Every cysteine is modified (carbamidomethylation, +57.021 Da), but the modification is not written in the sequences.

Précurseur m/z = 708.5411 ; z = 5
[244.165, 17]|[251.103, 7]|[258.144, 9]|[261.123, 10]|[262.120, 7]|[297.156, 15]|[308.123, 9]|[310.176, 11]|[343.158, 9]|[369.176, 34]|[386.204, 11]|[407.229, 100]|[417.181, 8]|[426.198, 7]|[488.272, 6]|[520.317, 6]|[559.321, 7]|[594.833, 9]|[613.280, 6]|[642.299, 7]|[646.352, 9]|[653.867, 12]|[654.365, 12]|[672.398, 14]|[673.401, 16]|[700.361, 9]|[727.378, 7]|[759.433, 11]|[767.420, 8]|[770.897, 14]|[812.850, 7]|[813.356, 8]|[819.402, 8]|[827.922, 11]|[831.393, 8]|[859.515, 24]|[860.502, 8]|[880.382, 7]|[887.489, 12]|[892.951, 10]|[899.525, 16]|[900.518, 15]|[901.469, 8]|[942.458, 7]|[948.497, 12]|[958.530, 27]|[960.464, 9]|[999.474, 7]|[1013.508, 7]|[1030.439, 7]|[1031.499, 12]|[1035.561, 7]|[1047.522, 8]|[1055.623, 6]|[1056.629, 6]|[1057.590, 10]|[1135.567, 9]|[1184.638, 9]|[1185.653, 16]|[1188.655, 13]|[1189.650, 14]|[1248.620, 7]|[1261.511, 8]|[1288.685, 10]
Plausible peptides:
- LSYGSSGSGSSMHLSGELFNSM[+15.9949]TGLHIQHIPYK [strong, 90%]
Modified residues: oxidation on M22 | Chemical formula: C154H236N42O50S2 | Calculated mass: 3537.6657 Da | Matched intensity: 37% | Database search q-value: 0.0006 | From protein: Extra-cytoplasmic Solute Receptor (bug, Q1LH33) | Protein positions: 164-196 | Precursor neutral mass: 3537.669 Da | Residues whose order the peaks leave open: L1-E17, T23-L25, H26-H29, Y32-K33
Peak annotations: 310.176 [y2] | 407.229 [y3] | 520.317 [y4] | 1035.561 [y8] | 653.867 [y11++] | 727.378 [y12++] | 770.897 [y13++] | 827.922 [y14++] | 901.469 [y15++] | 812.850 [b17++] | 1188.655 [y10-NH3] | 594.833 [y10-NH3++] | 819.402 [y14-NH3++] | 892.951 [y15-NH3++] | 1013.508 [y17-H2O++] | 258.144 [int(LSG)] | 308.123 [int(SYG)] | 654.365 [y11++ isotope] | 813.356 [b17++ isotope] | 1189.650 [y10-NH3 isotope]

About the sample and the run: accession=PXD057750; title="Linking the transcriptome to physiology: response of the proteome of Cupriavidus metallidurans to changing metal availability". The sample originates from Cupriavidus metallidurans CH34. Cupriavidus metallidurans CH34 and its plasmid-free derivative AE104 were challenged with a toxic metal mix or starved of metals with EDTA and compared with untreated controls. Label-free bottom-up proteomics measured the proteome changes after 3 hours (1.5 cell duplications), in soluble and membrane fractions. Proteolysis: trypsin. These are HCD spectra acquired on Orbitrap Exploris 480.